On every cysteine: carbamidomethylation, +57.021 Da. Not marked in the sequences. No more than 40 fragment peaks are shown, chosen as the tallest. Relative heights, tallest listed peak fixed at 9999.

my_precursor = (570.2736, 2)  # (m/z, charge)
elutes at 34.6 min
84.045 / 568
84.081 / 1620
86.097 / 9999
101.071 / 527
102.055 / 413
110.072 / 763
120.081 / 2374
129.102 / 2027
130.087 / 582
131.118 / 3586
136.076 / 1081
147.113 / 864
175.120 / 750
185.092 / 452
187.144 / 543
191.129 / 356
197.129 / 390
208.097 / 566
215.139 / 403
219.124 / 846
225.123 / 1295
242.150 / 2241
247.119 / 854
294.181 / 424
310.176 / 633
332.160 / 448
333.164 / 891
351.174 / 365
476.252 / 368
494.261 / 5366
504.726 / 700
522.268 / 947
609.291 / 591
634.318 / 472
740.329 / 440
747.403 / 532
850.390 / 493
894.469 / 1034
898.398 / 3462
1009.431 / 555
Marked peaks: 147.113 y1; 310.176 y2; 494.261 y4; 609.291 y5; 740.329 y6; 898.398 y8; 242.150 b2; 129.102 y1-H2O; 130.087 y1-NH3; 476.252 y4-H2O; 1009.431 y9-NH3; 504.726 y9-H2O++; 225.123 b2-NH3; 185.092 int. PS; 84.045 immonium Q-NH3; 84.081 immonium K-NH3; 86.097 immonium L/I; 101.071 immonium Q; 136.076 immonium Y
Assignment: LQGTMDPSYK - 99%
Modifications: none | Chemical formula: C49H78N12O17S | Mass error: -0.2 ppm | Cleavages seen: 6 of 9 | From protein: Uncharacterized protein (GL50803_009183, A8BEW2) | Residues: 666-675 | Taxon: Giardia intestinalis

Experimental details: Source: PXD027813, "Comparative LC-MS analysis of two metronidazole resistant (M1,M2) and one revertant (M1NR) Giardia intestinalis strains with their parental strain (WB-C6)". Sample source (organism): Giardia lamblia ATCC 50803. Experimental condition: material: trophozoite cells; medium: TYI-S-33; strain: WB-C6; genotype: parental, metronidazole sensitive. Cleavage enzyme: trypsin. Data were collected with HCD fragmentation on Q Exactive Plus.